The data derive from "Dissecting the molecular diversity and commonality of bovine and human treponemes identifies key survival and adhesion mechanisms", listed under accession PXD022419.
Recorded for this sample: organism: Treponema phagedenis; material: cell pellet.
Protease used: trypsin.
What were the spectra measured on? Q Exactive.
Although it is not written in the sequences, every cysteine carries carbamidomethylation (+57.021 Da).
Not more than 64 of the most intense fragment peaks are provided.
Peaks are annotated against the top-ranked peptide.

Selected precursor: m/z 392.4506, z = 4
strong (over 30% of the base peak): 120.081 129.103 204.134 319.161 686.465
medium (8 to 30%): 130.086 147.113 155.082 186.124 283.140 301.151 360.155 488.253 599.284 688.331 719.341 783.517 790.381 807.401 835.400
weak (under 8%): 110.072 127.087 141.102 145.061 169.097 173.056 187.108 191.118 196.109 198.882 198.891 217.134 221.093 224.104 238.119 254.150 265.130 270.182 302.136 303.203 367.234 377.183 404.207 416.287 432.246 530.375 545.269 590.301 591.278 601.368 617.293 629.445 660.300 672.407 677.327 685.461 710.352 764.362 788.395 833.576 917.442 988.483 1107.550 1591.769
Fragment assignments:
120.081,imm. F
129.103,y1-H2O
130.086,y1-NH3
145.061,a2
147.113,y1
173.056,b2
186.124,y2-H2O
187.108,y2-NH3
204.134,y2
283.140,b3-H2O
301.151,b3
302.136,y3-NH3
319.161,y3
360.155,PFD internal
432.246,y4
488.253,KPFD internal
545.269,b5
617.293,PFDKE internal
660.300,b6
688.331,PFDKEA internal
788.395,b7
917.442,b8
988.483,b9
Suggested sequence: DGKPFDKEAFIN(+0.98)GK [very strong]
Chemical formula: C71H107N17O23
Protein: Phosphoglycerate kinase (pgk, A0A0B7GTT2)